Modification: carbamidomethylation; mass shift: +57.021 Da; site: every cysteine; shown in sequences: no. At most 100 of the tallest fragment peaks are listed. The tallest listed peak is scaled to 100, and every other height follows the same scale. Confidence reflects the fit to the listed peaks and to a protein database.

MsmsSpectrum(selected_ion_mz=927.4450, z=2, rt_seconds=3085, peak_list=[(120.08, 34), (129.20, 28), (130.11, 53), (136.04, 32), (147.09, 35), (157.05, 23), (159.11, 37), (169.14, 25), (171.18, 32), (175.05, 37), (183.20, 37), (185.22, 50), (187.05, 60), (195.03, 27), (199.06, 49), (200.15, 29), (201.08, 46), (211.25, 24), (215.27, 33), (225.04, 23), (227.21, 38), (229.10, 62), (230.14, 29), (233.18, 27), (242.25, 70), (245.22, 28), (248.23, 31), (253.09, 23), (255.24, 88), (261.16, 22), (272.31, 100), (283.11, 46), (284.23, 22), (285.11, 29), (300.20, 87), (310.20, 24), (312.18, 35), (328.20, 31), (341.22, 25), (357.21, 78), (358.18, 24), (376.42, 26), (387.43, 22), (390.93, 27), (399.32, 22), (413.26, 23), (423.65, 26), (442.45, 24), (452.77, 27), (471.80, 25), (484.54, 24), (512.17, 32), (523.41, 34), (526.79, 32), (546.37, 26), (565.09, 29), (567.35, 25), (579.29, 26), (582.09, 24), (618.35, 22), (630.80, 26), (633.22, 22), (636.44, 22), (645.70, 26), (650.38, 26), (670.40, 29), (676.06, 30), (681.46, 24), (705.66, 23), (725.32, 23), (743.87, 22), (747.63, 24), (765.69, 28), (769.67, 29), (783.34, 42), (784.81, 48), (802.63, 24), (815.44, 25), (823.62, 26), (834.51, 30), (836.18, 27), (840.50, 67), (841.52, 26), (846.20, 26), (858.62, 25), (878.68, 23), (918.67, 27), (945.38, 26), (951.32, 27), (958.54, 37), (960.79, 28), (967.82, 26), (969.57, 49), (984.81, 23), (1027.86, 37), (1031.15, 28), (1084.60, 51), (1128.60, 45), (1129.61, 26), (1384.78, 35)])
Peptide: WLGLNWDEGPYFQTK
Estimated confidence: 99%
Mods: none
Elemental formula: C89H120N20O24
Calculated mass: 1852.8784 Da
Cleavages seen: 11 of 14
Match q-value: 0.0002
Order not fixed by the main ion series: N5-W6, P10-Y11, F12-Q13
Explained peaks:
- a2, 272.31
- b2, 300.20
- b3, 357.21
- y7, 840.50
- y9, 1084.60
- y8, 969.57
- y6, 783.34
- y1, 147.09
- y11, 1384.78
- y4, 523.41
- immonium F, 120.08
- immonium Y, 136.04
- y2, 248.23
- y14(2+), 834.51
- y1-H2O, 129.20
- p-H2O(2+), 918.67
- y7 M+1, 841.52
- b5-NH3, 567.35
- b3 M+1, 358.18

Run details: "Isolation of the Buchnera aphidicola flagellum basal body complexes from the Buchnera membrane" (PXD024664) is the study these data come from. Sample source (organism): Buchnera aphidicola str. APS (Acyrthosiphon pisum). Sample details: strain: APS (symbiont of Acyrthosiphon pisum); material: Buchnera cells isolated from pea aphids; host: Acyrthosiphon pisum line LSR1, 4th instar. Digestion protease: trypsin. Acquisition instrument: Orbitrap Fusion. MS2 resolution: low (0.5 m/z tolerance).